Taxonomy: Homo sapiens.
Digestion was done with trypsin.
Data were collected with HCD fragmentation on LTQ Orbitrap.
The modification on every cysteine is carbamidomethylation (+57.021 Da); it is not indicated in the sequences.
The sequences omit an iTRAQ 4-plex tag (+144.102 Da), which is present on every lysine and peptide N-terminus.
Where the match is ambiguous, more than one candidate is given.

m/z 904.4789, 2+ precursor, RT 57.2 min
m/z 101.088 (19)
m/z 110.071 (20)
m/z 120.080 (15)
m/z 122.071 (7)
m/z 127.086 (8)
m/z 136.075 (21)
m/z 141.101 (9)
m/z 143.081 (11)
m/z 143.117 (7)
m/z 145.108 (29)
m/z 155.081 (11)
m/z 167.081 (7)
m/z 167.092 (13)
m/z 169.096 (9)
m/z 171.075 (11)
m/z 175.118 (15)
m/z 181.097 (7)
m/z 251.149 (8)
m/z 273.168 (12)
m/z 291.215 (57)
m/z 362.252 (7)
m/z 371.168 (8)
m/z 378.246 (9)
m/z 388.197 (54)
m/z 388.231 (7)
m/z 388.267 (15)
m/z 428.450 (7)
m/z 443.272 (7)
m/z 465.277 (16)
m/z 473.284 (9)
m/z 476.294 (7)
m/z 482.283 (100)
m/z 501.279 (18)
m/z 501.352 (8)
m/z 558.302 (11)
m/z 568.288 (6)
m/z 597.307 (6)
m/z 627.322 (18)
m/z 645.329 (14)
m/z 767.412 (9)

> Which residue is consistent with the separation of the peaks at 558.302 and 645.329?
The difference is 87.027, which corresponds to serine (S), residue mass 87.032.

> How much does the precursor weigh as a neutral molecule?
Computed: 1806.943 Da. Method: (m/z − 1.00728) × 2.

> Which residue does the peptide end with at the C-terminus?
R (arginine).

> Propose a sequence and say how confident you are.
QDLGSPEGIAVDHLGR
Probability correct: 99%

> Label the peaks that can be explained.
175.118 y1
482.283 y4
597.307 y5
767.412 y7
273.168 b1
388.197 b2
501.279 b3
558.302 b4
645.329 b5
371.168 b2-NH3
627.322 b5-H2O
473.284 a3
251.149 int. HL
110.071 Imm-H
145.108 cleaved tag

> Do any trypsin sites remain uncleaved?
No missed sites.